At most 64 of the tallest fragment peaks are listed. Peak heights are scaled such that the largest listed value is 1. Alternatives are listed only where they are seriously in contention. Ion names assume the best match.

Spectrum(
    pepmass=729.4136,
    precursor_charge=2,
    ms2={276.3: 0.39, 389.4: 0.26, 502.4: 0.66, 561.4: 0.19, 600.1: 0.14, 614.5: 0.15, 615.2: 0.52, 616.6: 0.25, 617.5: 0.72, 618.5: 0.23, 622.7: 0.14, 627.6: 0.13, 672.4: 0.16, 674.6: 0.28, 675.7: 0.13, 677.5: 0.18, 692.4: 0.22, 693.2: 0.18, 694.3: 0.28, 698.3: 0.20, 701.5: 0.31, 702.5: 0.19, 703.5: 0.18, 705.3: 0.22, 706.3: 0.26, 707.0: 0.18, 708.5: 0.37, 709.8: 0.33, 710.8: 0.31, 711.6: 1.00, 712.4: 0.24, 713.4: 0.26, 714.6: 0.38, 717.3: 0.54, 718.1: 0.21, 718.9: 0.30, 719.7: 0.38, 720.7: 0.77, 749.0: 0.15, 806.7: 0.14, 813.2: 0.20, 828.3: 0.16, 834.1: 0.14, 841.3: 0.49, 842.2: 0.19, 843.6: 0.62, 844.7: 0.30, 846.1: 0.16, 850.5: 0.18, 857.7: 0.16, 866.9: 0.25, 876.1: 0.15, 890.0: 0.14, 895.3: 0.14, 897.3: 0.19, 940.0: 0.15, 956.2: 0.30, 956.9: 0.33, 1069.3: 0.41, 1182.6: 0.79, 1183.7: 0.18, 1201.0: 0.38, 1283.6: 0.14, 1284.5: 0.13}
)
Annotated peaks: y2 = 276.3; y3 = 389.4; y5 = 617.5; y7 = 843.6; y8 = 956.9; y10 = 1201.0; b5 = 615.2; b7 = 841.3; b10 = 1182.6; b11 = 1283.6; y6-17 = 713.4; y4 or b4 = 502.4; precursor-18^2 = 720.7; y5 M+1 = 618.5; b7 M+1 = 842.2; y7 M+1 = 844.7; b10 M+1 = 1183.7; b11 M+1 = 1284.5
Peptide call: (+57.02)-LSDEILIDILTR - likely
Precursor neutral mass: 1456.813 Da

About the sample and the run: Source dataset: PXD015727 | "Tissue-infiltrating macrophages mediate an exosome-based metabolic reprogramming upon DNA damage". The analysed material came from Mus musculus. The sample: run type: fraction series; material: bone marrow-derived macrophage conditioned medium; medium: serum-free medium; time: 24 hours culture; extract: SDS-PAGE gel slices, in-gel trypsin digest. The proteins underwent trypsin digestion. Acquisition was done on LTQ Orbitrap. Fragment masses are of low resolution, good to about 0.5 m/z.